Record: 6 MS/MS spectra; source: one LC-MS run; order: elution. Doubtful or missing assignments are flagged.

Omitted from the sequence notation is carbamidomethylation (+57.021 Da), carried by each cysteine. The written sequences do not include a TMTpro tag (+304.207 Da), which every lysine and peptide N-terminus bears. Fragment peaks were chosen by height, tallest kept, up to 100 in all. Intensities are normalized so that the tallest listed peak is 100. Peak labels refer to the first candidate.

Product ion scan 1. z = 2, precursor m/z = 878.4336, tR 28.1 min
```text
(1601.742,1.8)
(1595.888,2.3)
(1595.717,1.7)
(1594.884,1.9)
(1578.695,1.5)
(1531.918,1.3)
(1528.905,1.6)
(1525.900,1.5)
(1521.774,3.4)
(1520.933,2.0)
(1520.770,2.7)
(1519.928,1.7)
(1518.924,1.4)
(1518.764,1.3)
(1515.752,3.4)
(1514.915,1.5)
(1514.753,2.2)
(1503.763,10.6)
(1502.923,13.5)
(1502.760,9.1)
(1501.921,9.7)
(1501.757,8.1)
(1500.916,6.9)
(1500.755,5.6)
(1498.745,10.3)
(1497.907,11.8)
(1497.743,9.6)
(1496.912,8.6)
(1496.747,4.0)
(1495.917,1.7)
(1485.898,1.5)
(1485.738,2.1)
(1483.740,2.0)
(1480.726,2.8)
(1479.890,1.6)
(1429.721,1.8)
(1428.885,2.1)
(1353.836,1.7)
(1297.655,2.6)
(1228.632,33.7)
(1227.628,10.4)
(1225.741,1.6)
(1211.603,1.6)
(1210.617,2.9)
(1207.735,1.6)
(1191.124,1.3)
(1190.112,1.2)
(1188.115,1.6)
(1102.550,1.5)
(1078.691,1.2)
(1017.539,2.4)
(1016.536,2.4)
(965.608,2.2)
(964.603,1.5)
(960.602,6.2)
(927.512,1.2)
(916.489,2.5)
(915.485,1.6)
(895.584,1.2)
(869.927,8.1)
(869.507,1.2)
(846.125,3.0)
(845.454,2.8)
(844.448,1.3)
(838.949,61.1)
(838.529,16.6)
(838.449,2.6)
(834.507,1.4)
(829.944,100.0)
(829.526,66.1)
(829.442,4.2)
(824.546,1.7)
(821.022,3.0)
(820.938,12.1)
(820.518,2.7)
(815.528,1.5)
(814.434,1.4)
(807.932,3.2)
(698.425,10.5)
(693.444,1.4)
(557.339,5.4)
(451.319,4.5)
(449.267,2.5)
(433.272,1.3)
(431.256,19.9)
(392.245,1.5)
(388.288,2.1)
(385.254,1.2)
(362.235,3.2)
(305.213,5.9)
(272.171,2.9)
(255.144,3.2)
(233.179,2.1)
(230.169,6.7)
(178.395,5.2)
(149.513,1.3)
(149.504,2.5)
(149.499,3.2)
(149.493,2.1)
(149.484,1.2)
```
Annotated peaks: y2-NH3 = 255.144 | y2 = 272.171 | cleaved tag = 305.213 | b1 = 362.235 | y3 = 385.254 | b2-H3PO4 = 431.256 | y5 = 557.339 | b6-H3PO4 = 814.434 | prec-H3PO4^2 = 829.442 | y8 = 844.448 | y9 = 915.485 | y10 = 1016.536 | y10 M+1 = 1017.539 | y12 = 1227.628
Likeliest peptide: GS(ph)PNTASAEATLPR (confidence 0.90)
Modified residues: phosphorylation on S2; Explained intensity: 10%; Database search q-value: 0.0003; Protein: Integrator complex assembly factor BRAT1 (BRAT1, Q6PJG6)

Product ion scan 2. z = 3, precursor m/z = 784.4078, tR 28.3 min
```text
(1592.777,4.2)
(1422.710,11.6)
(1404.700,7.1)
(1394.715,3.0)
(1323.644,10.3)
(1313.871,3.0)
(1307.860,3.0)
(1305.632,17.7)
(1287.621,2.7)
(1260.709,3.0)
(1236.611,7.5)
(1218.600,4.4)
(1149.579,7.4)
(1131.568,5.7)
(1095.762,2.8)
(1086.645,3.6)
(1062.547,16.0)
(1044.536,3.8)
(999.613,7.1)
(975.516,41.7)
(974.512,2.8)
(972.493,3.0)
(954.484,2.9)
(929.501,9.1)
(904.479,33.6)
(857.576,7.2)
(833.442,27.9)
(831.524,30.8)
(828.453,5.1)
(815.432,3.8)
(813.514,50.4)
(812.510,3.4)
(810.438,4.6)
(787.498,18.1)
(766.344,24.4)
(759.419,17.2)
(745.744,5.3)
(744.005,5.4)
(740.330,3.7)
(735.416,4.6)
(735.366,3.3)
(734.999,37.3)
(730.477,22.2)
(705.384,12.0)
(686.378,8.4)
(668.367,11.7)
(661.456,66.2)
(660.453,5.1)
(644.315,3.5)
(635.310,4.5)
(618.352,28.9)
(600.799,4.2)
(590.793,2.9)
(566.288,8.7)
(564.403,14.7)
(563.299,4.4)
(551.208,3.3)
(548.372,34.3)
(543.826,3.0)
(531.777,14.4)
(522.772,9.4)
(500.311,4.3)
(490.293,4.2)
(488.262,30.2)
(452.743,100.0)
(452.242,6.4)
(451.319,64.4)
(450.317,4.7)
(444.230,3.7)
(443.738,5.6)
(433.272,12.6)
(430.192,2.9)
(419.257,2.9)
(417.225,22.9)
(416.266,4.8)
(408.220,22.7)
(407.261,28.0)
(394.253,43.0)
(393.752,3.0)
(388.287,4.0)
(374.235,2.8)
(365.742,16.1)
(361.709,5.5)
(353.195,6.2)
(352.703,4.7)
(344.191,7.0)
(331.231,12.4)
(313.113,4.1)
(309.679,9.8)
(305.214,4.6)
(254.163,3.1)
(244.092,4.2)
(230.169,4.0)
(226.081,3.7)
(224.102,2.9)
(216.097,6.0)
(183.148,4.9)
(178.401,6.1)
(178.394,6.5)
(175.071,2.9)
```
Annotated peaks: SS internal = 175.071 | QS internal = 216.097 | cleaved tag = 305.214 | y3^2 = 331.231 | y4-H3PO4^2 = 365.742 | y5-H3PO4^2 = 416.266 | b1 = 433.272 | y1 = 451.319 | b2 = 490.293 | y2 = 564.403 | b3 = 618.352 | y3 = 661.456 | b4 = 705.384 | y4-H3PO4 = 730.477 | y4-H2O = 810.438 | b5-H2O = 815.432 | y4 = 828.453 | y5-H3PO4 = 831.524 | b5 = 833.442 | b6 = 904.479 | y5 = 929.501 | b7 = 975.516 | b8-H2O = 1044.536 | b8 = 1062.547 | b9-H2O = 1131.568 | b9 = 1149.579 | b10-H2O = 1218.600 | b10 = 1236.611 | b11-H2O = 1305.632 | b11 = 1323.644 | a12 = 1394.715 | b12-H2O = 1404.700 | b12 = 1422.710 | b14-H3PO4 = 1592.777
Likeliest peptide: QGQSQAASSSSVTS(ph)PIK (confidence 0.99)
Modified residues: phosphorylation on S14; Explained intensity: 43%; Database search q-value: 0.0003; Protein: Cyclin-T2 (CCNT2, O60583)

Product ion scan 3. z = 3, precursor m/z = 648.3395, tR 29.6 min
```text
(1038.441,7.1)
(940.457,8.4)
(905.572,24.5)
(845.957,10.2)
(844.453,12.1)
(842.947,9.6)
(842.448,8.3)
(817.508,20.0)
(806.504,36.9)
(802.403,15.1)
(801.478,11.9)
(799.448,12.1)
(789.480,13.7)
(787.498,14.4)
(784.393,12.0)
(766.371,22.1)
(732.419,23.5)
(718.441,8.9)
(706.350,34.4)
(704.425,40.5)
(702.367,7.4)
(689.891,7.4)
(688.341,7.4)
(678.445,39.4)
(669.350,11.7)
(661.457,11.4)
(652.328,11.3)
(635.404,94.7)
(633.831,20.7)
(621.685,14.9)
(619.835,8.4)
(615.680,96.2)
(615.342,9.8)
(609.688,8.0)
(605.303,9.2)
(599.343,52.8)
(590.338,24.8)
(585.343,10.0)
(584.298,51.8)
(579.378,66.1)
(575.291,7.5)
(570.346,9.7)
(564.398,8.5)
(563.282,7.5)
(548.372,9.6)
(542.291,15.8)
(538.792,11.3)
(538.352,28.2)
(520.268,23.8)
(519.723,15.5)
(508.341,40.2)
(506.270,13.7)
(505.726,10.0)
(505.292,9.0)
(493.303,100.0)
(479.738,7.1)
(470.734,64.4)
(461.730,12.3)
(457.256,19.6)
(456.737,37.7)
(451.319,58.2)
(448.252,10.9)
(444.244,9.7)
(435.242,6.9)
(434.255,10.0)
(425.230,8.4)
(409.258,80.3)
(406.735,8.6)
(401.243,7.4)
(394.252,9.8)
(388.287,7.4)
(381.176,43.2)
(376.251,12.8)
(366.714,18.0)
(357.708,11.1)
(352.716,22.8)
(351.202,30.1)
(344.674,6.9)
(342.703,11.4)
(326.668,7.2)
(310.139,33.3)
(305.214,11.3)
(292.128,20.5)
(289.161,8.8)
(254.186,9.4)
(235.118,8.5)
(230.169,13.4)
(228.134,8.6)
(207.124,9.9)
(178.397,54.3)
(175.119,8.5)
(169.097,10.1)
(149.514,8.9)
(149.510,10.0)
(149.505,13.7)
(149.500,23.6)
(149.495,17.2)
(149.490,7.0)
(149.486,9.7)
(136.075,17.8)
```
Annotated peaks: VAG internal = 228.134 | cleaved tag = 305.214 | b1 = 376.251 | y1 = 451.319 | b6-H3PO4^2 = 470.734 | y2 = 508.341 | b6^2 = 519.723 | b7-H3PO4^2 = 520.268 | y8^2 = 570.346 | y3 = 579.378 | b8-H3PO4^2 = 584.298 | b3-H2O = 605.303 | prec-H3PO4^3 = 615.680 | b9-H3PO4^2 = 633.831 | b10-H3PO4^2 = 669.350 | y4 = 678.445 | b4-H3PO4 = 706.350 | y5-NH3 = 789.480 | y5 = 806.504 | y6 = 905.572 | b6-H3PO4 = 940.457 | b6 = 1038.441
Likeliest peptide: ACST(ph)PHVQVAGK (confidence 0.50) or ACS(ph)TPHVQVAGK (confidence 0.50)
Positional isomers that this scan does not fully resolve.
Protein: Rho GTPase-activating protein 6 (ARHGAP6, O43182)

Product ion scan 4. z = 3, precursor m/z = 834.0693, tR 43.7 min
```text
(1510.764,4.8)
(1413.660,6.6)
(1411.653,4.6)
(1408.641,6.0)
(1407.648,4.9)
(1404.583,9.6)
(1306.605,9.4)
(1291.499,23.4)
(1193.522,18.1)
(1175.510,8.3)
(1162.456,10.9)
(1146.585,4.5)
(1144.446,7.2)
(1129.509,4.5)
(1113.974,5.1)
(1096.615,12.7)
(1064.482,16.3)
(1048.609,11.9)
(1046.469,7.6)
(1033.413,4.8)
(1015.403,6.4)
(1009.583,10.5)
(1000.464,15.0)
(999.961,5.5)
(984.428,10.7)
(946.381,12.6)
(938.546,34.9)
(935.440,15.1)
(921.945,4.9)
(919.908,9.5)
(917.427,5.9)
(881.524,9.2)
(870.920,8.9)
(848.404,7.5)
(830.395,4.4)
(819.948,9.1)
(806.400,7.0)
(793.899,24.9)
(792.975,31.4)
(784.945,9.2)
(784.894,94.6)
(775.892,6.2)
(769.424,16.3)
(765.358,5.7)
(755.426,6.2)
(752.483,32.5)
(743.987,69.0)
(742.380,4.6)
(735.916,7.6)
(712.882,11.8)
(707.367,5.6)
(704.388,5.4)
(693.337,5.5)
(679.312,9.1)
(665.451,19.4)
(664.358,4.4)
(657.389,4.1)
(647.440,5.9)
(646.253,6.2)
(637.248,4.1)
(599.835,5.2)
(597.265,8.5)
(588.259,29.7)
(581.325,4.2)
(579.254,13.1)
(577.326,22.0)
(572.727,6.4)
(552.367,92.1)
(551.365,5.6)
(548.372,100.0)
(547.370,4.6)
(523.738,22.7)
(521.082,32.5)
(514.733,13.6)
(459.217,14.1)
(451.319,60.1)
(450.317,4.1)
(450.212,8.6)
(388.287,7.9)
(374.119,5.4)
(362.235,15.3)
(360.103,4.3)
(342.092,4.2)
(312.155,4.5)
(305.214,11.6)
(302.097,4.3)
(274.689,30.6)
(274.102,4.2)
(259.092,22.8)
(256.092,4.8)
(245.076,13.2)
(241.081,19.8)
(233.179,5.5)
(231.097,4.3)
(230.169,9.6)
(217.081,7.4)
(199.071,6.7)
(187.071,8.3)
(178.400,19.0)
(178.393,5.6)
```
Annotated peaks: GES-H2O internal = 256.092 | GES internal = 274.102 | cleaved tag = 305.214 | b1 = 362.235 | y1 = 451.319 | y2 = 552.367 | b3 = 577.326 | y3-H2O = 647.440 | b4 = 664.358 | y3 = 665.451 | y4 = 752.483 | b6-H3PO4 = 848.404 | y5 = 881.524 | b7-H3PO4 = 935.440 | y6 = 938.546 | b6 = 946.381 | y7 = 1009.583 | b7-H2O = 1015.403 | b7 = 1033.413 | b8-H3PO4 = 1064.482 | y8 = 1096.615 | b8-H2O = 1144.446 | b8 = 1162.456 | b9-H3PO4 = 1193.522 | b9 = 1291.499 | b10-H3PO4 = 1306.605 | b10 = 1404.583
Likeliest peptide: GTNSS(ph)DSEELSAGESITK (confidence 0.90) or GTNS(ph)SDSEELSAGESITK (confidence 0.05)
Positional isomers that this scan does not fully resolve.
Modified residues: phosphorylation on S5; Explained intensity: 34%; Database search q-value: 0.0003; Protein: AT-rich interactive domain-containing protein 4B (ARID4B, Q4LE39)

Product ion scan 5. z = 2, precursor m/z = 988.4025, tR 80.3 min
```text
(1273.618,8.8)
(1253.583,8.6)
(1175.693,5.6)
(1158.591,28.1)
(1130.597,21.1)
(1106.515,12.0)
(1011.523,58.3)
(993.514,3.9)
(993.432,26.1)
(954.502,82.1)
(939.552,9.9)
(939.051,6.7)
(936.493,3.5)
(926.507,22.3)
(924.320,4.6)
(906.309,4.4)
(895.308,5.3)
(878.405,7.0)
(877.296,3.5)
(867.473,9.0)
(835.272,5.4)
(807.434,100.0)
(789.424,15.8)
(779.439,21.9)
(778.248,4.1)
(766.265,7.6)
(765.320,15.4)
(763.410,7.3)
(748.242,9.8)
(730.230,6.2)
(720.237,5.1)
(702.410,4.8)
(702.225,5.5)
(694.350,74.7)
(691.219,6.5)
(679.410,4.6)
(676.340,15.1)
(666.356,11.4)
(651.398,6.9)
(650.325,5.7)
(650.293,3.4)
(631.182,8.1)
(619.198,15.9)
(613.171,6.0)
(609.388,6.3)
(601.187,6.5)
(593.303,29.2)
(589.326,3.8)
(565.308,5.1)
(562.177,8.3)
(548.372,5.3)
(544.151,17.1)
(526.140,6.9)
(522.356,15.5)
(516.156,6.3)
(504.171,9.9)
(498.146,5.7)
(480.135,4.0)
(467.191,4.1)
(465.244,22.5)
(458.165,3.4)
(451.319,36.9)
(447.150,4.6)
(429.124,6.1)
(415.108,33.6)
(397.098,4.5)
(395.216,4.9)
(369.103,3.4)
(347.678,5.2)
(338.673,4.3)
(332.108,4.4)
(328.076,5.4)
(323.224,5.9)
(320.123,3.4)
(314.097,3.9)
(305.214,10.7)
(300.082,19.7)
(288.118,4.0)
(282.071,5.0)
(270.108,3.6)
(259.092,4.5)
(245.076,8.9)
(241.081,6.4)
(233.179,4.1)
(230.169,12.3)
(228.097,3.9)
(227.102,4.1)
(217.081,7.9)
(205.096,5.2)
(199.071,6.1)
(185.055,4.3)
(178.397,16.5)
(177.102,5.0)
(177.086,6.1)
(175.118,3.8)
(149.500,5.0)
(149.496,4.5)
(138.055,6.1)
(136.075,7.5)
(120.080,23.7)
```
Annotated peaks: immonium F = 120.080 | y2 = 177.086 | FG-CO internal = 177.102 | ES-H2O internal = 199.071 | FG internal = 205.096 | ES internal = 217.081 | DE internal = 245.076 | y3-H2O = 288.118 | cleaved tag = 305.214 | DES-H2O internal = 314.097 | GFD internal = 320.123 | DES internal = 332.108 | b1 = 465.244 | FGFD internal = 467.191 | a2 = 565.308 | b2 = 593.303 | a3 = 666.356 | b3-H2O = 676.340 | b3 = 694.350 | y7-H3PO4 = 720.237 | a4 = 779.439 | b4-H2O = 789.424 | b4 = 807.434 | y9-H3PO4 = 924.320 | a5 = 926.507 | b5-H2O = 936.493 | b5 = 954.502 | b6-H2O = 993.514 | b6 = 1011.523 | a7 = 1130.597 | b7 = 1158.591 | b8 = 1273.618
Likeliest peptide: CQTLFGFDS(ph)DDESA (confidence 0.90) or CQTLFGFDSDDES(ph)A (confidence 0.05)
Positional isomers that this scan does not fully resolve.
Modified residues: phosphorylation on S9; Explained intensity: 53%; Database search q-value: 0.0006; Protein: Zinc finger protein 654 (ZNF654, Q8IZM8)

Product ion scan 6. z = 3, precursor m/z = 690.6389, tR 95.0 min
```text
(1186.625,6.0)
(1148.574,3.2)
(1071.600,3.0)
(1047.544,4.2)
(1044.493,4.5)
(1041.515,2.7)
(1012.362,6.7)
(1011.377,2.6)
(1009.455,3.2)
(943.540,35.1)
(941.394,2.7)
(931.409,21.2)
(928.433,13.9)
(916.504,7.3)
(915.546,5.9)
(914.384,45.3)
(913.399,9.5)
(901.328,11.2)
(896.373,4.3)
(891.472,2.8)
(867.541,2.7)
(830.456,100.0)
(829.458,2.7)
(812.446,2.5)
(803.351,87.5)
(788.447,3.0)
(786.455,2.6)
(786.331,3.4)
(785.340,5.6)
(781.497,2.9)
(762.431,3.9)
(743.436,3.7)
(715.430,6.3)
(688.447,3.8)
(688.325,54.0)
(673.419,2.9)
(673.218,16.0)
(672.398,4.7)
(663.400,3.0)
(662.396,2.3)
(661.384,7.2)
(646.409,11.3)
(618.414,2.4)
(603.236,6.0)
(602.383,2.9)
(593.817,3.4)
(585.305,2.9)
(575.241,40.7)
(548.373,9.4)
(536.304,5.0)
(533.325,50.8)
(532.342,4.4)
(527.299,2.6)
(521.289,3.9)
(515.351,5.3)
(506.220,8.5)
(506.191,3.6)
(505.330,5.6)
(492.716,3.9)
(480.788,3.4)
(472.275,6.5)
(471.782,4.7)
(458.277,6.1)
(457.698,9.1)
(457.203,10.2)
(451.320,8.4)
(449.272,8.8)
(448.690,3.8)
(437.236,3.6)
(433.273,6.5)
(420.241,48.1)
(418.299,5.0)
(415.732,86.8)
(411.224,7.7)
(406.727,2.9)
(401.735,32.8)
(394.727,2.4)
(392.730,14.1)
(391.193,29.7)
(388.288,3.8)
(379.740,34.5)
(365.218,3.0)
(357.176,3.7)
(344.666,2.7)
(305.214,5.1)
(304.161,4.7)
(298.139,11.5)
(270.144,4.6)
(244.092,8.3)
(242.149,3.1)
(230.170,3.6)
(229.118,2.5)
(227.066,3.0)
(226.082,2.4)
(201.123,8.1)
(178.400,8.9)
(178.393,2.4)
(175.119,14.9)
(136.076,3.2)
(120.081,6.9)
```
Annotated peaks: y1 = 175.119 | DL-CO internal = 201.123 | DL internal = 229.118 | LQ internal = 242.149 | QD internal = 244.092 | y2 = 304.161 | cleaved tag = 305.214 | y6-H3PO4^2 = 344.666 | DLQ internal = 357.176 | y3 = 391.193 | b1 = 420.241 | a2 = 505.330 | y8-H2O^2 = 506.191 | y4 = 506.220 | b2 = 533.325 | y5-H3PO4 = 575.241 | a3 = 618.414 | b3 = 646.409 | y5 = 673.218 | y6-H3PO4 = 688.325 | b4-H3PO4 = 715.430 | y7-H3PO4 = 803.351 | b5-H3PO4 = 830.456 | y7 = 901.328 | b5 = 928.433 | y8-H3PO4 = 931.409 | b6-H3PO4 = 943.540 | y8-H2O = 1011.377 | y8-NH3 = 1012.362 | b6 = 1041.515 | y9-H3PO4 = 1044.493 | b7-H3PO4 = 1071.600 | b8-H3PO4 = 1186.625
Likeliest peptide: DLLS(ph)DLQDIS(ph)DSER (confidence 0.99)
Modified residues: phosphorylation on S4 and phosphorylation on S10; Explained intensity: 55%; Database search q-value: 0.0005

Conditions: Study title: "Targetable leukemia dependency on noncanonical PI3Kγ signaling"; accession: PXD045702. Organism of origin: Homo sapiens. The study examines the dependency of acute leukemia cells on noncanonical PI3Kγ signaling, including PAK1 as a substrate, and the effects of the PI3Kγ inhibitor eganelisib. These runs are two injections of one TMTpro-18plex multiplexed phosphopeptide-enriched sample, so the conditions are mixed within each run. Recorded for this sample: extract: phosphopeptide enrichment (Fe-NTA). The digesting enzyme was trypsin. Note that the data were acquired on Orbitrap Fusion Lumos with HCD fragmentation.